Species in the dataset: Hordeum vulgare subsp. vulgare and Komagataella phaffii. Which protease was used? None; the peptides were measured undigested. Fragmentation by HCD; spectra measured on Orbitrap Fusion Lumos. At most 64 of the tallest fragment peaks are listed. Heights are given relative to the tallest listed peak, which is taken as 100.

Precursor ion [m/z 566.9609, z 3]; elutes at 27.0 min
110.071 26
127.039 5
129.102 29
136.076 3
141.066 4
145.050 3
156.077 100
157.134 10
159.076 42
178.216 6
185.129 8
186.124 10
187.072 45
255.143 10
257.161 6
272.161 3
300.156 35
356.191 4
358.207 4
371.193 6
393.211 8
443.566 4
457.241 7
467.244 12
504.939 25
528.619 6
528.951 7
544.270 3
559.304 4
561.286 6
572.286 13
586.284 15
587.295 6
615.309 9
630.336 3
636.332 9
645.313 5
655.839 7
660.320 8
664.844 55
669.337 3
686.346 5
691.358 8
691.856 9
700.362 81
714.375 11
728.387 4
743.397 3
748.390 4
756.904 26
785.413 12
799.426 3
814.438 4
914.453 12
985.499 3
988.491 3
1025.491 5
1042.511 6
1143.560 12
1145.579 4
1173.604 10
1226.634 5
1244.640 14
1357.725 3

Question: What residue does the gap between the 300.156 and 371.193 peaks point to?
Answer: The observed gap, 71.037, agrees with the residue mass of alanine (A), 71.037.

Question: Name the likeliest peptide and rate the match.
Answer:
* DALAGKTQEAKETTVH: 99%

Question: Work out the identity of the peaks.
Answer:
| m/z | ion |
|---|---|
| 110.07 | H immonium |
| 156.08 | y1+ |
| 157.13 | AL-CO internal |
| 159.08 | a2+ |
| 185.13 | AL internal |
| 186.12 | GK internal |
| 187.07 | b2+ |
| 255.14 | y2+ |
| 257.16 | AGK internal |
| 272.16 | a3+ |
| 300.16 | b3+ |
| 356.19 | y3+ |
| 358.21 | KTQ internal |
| 371.19 | b4+ |
| 393.21 | b8++ |
| 457.24 | y4+ |
| 467.24 | y13+++ |
| 504.94 | y14+++ |
| 528.62 | y15+++ |
| 528.95 | y15+++ isotope |
| 561.29 | precursor-NH3+++ |
| 572.29 | y10++ |
| 586.28 | y5+ |
| 636.33 | y11++ |
| 655.84 | y12-H2O++ |
| 664.84 | y12++ |
| 691.36 | y13-H2O++ |
| 691.86 | y13-NH3++ |
| 700.36 | y13++ |
| 714.38 | y6+ |
| 748.39 | y14-NH3++ |
| 756.90 | y14++ |
| 785.41 | b8+ |
| 914.45 | b9+ |
| 985.50 | b10+ |
| 1025.49 | y9-NH3+ |
| 1042.51 | y9+ |
| 1143.56 | y10+ |